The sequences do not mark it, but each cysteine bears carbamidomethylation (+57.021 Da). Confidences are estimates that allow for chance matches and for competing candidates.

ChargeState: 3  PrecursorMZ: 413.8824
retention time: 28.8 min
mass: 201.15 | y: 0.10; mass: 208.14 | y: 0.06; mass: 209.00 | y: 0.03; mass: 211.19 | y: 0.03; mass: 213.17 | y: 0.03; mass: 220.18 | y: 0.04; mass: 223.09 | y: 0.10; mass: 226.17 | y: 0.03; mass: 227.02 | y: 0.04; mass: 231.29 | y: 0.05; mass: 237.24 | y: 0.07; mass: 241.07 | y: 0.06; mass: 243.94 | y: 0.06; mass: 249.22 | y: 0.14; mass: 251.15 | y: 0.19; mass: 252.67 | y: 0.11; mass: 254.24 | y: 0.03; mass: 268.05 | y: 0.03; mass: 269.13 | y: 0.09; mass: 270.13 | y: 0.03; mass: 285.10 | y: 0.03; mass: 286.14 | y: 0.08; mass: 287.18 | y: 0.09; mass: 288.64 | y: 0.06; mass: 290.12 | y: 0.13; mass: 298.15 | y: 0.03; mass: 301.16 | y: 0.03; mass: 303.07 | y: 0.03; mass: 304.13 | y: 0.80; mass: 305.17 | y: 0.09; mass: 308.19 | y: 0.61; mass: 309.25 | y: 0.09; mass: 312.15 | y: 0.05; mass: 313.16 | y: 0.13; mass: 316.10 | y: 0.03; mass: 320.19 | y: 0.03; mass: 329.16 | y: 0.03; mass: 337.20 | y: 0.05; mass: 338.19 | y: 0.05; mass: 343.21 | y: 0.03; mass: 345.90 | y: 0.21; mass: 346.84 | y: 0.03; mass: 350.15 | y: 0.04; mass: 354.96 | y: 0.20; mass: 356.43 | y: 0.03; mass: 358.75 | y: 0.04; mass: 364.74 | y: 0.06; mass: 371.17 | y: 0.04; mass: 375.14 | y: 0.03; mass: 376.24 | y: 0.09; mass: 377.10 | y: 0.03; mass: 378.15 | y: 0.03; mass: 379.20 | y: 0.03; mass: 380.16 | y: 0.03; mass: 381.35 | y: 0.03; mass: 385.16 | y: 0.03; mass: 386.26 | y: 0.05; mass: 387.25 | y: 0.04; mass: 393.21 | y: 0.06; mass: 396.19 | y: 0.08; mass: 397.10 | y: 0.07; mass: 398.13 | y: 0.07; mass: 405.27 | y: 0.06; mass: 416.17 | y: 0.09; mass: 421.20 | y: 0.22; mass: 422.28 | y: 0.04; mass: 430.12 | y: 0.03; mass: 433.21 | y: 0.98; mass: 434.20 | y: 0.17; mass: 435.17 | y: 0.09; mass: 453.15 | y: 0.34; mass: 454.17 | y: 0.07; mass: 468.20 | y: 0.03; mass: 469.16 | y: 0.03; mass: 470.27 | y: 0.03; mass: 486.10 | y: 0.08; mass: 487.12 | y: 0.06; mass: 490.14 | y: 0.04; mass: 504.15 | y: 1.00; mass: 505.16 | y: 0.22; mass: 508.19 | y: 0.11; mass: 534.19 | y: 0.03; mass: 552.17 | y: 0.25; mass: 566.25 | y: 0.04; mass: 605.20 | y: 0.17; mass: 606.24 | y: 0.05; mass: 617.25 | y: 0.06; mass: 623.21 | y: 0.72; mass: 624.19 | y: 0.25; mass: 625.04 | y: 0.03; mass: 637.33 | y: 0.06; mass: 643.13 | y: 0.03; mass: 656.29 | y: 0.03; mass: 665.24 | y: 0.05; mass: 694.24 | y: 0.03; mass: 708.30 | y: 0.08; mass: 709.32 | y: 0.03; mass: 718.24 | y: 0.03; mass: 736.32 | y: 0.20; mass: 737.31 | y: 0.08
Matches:
* AVHLSDLAEER, 99%
PTMs: none
Monoisotopic mass: 1238.6255 Da
Precursor error: -0.1 ppm
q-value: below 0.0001
Observed mass: 1238.625 Da
Peak labels: y4 (504.15), y3 (433.21), y2 (304.13), b6 (623.21), b3 (308.19), b6+i (624.19), b4 (421.20), y4+i (505.16), b7 (736.32), y3+i (434.20), b6-18 (605.20), b3-18 (290.12), y4(2+) (252.67), b5 (508.19), y2-18 (286.14), b7+i (737.31), y5 (617.25), b6-18+i (606.24), b4+i (422.28)

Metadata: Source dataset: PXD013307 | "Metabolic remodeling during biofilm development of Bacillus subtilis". Source species: Bacillus subtilis subsp. subtilis NCIB 3610 = ATCC 6051 = DSM 10. Recorded for this sample: strain: NCIB 3610; material: pellicle biofilm cells; time: 28 h. Protease used: trypsin. The experiment used HCD for fragmentation. The fragment scans are low resolution (about ±0.5 m/z).